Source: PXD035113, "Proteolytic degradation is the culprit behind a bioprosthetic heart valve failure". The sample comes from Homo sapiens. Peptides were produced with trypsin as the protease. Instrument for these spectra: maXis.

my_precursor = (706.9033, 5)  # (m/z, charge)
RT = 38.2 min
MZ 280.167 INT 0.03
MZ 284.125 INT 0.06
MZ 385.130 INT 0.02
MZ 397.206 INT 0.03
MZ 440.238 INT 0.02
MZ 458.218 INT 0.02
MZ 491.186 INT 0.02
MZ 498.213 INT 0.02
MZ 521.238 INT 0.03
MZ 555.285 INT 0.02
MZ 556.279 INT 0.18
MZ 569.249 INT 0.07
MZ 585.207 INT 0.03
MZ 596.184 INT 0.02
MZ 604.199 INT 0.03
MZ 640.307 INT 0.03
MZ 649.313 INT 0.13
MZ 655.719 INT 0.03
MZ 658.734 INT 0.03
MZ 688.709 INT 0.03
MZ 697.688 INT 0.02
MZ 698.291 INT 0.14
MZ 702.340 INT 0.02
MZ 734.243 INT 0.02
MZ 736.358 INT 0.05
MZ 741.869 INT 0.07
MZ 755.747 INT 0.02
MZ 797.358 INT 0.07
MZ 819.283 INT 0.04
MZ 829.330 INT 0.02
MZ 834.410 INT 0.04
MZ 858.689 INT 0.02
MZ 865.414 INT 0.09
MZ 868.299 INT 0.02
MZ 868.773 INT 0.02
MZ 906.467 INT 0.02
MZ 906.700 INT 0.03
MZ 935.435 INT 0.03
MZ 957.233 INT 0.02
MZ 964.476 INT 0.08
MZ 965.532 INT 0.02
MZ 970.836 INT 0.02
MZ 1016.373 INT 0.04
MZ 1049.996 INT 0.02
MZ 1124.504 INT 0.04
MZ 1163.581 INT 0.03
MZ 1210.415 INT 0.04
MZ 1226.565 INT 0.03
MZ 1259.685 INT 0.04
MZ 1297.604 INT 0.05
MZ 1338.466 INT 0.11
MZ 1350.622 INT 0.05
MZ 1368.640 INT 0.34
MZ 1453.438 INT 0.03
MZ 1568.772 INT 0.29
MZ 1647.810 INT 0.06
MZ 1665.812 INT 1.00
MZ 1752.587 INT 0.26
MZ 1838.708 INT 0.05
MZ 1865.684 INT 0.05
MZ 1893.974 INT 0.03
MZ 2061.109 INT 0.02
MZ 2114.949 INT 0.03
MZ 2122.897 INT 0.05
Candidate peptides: {"SHC[Carbamidomethyl]IAEVENDEM[Oxidation]PADLPSLAADFVESKDVC[Carbamidomethyl]K, carrying a calcium ion in place of two protons (+37.947 Da) at an undetermined site": "65%", "SHC[Carbamidomethyl]IAEVENDEMP[Oxidation]ADLPSLAADFVESKDVC[Carbamidomethyl]K with a calcium ion in place of two protons (+37.947 Da); the site is not settled": "20%"}
Protein match: Albumin (ALB, P02768) | Organism: Homo sapiens | Observed mass: 3529.480 Da
Annotation for the first candidate:
284.125: internal-PAD
385.130: b3
397.206: internal-PADL
498.213: b4
521.238: y4
556.279: y9++
569.249: b5
640.307: y11-H2O++
649.313: y11++
698.291: b6
736.358: y6
797.358: b7
819.283: b14++
865.414: y7
868.299: b15-NH3++
964.476: y8
1016.373: b18-H2O++
1226.565: y10
1297.604: y11
1350.622: y12-H2O
1368.640: y12
1568.772: y14
1647.810: y15-H2O
1665.812: y15
1752.587: b15
1865.684: b16